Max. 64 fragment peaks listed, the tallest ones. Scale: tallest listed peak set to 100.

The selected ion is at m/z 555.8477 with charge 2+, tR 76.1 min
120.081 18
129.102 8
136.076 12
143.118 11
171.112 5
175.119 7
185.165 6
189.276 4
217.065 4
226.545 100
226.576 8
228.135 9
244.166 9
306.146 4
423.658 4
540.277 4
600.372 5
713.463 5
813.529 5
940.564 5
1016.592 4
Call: GLGAVLSGIVPK (confidence 90%)
Elemental formula: C51H91N13O14
Calculated monoisotopic mass: 1109.6808 Da
Precursor error: +0.0 ppm
Intensity explained: 23%
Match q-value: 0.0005
Residues the ladder does not order: G1-L2, A4-V5, S7-V10, P11-K12
Peak identities:
244.166	y2
600.372	y6
713.463	y7
940.564	y10
171.112	b2
228.135	b3
129.102	y1-H2O
143.118	a2

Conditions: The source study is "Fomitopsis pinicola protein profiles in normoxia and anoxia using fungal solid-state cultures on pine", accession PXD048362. The sample material stems from Fomitopsis pinicola. Protease for the digest: trypsin. Spectrometer: Orbitrap Exploris 480.